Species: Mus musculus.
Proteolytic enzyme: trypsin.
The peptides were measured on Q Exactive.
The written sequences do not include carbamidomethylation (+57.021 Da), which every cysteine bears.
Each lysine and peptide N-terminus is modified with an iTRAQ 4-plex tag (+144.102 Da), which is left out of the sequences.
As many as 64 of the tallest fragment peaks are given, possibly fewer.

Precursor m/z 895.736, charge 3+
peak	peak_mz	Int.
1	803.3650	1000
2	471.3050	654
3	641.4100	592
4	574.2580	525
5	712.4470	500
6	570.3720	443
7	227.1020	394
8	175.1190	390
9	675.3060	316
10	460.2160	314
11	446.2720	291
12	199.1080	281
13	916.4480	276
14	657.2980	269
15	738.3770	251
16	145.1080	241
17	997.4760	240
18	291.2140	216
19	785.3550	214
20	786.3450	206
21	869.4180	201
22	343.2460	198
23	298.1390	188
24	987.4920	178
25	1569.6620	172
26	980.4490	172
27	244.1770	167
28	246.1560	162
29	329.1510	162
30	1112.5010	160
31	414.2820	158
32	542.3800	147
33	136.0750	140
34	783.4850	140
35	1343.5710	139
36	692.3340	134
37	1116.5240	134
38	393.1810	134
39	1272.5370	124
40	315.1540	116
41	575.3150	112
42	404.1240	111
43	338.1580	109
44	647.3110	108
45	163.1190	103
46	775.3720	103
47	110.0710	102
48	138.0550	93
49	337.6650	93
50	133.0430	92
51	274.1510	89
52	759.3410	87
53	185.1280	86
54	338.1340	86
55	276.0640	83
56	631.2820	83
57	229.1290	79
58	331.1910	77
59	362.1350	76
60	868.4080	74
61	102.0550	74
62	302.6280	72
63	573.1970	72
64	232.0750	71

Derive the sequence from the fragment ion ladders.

The precursor ion at m/z 895.736 carries charge 3+, so its neutral mass is 2684.186 Da.

y series, read from the C-terminus, starting from water plus a proton (19.018):
y1 175.1190: +156.1012 = R
y2 246.1560: +71.0370 = A
y4 446.2720: +200.1160 = maybe L/I + S, or T + V; order not shown
y5 575.3150: +129.0430 = E
y6 738.3770: +163.0620 = Y
y7 869.4180: +131.0410 = M
y8 997.4760: +128.0580 = Q
y9 1112.5010: +115.0250 = D
y10 1272.5370: +160.0360 = C(+57.02)
y11 1343.5710: +71.0340 = A
y13 1569.6620: +226.0910 = maybe E + P; order not shown
Gap between the last y ion and the whole peptide (MH+): 1115.53 = an unread stretch

b series (read from the N-terminus; start 1.007, a proton):
b1 274.1510: +273.1437 = E with the terminal +144.10
b ion 460.2160: +186.0650 = maybe W, or A + D, or E + G; order not shown
b ion 574.2580: +114.0420 = N
b ion 675.3060: +101.0480 = T
b ion 803.3650: +128.0590 = Q
b ion 916.4480: +113.0830 = L/I
b ion 987.4920: +71.0440 = A
b ion 1116.5240: +129.0320 = E

Combined: E<gap 186.0650>NTQLAE<gap 226.0910>ACDQMYE<gap 200.1160>AR. These steps give only the mass of each gap. L = Leu or Ile.

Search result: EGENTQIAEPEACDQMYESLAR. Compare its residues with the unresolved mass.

186.0650 = GE (calculated 186.064)
226.0910 = PE (calculated 226.095)
200.1160 = SL (calculated 200.116)
The peptide's calculated mass is 2684.182 Da.

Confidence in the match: 99%
Explained peaks: 175.1190 -> y_1 +R, 246.1560 -> y_2 +A, 446.2720 -> y_4 +SL, 575.3150 -> y_5 +E, 738.3770 -> y_6 +Y, 869.4180 -> y_7 +M, 997.4760 -> y_8 +Q, 1112.5010 -> y_9 +D, 1272.5370 -> y_10 +C, 1343.5710 -> y_11 +A, 1569.6620 -> y_13 +PE, 274.1510 -> b_1 +E, 460.2160 -> b_3 +GE, 574.2580 -> b_4 +N, 675.3060 -> b_5 +T, 803.3650 -> b_6 +Q, 916.4480 -> b_7 +I, 987.4920 -> b_8 +A, 1116.5240 -> b_9 +E, 229.1290 -> y_2-NH3, 980.4490 -> y_8-NH3, 657.2980 -> b_5-H2O, 785.3550 -> b_6-H2O, 786.3450 -> b_6-NH3, 647.3110 -> a_5, 775.3720 -> a_6, 185.1280 -> internal IA, 199.1080 -> internal EP-CO, 227.1020 -> internal EP, 232.0750 -> internal AC, 276.0640 -> internal CD, 298.1390 -> internal AEP, 404.1240 -> internal CDQ, 573.1970 -> internal PEACD, 102.0550 -> imm E, 133.0430 -> imm C(cam), 136.0750 -> imm Y, 145.1080 -> tag ion